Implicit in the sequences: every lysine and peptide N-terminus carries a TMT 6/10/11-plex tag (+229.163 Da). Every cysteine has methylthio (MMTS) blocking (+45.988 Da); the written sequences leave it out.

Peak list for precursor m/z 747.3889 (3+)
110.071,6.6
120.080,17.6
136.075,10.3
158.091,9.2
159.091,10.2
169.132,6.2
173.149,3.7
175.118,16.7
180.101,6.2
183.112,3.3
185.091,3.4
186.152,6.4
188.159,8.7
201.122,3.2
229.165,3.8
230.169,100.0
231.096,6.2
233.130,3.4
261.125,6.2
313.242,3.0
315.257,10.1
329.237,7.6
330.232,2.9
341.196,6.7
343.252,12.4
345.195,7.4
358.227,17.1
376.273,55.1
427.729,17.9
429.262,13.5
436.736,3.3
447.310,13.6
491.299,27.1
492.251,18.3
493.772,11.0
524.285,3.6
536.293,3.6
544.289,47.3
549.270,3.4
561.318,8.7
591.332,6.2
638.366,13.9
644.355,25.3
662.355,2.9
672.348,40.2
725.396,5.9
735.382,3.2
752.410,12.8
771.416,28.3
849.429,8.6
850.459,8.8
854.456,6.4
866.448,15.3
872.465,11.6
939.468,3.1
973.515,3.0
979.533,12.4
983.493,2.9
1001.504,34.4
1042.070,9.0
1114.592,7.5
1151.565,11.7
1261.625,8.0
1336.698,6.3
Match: QADQVTEIM[+15.9949]LNNFDK
Confidence in the match: confident, 99%
Mods: oxidation on M9
Precursor error: -5.0 ppm
Explained intensity: 66%
Taxon: Rattus norvegicus
Neutral mass: 2239.145 Da
Residues whose order the peaks leave open: none
Ion assignments: y1 376.273; y2 491.299; y3 638.366; y4 752.410; y5 866.448; y6 979.533; y10++ 735.382; b1 358.227; b2 429.262; b3 544.289; b4 672.348; b5 771.416; b6 872.465; b7 1001.504; b8 1114.592; b9 1261.625; y5-NH3 849.429; b6-H2O 854.456; b7-H2O 983.493; a1 330.232; a4 644.355; a7 973.515; int VT-H2O 183.112; int VT 201.122; int TE 231.096; int IM[+15.9949]-CO 233.130; int IM[+15.9949] 261.125; immonium F 120.080; intact tag 230.169

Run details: Organisms in this study: Mus musculus and Rattus norvegicus. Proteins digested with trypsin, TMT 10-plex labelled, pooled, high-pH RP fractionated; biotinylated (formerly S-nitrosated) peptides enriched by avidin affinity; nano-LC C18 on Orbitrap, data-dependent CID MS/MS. The protease here was trypsin. MS used: Q Exactive HF.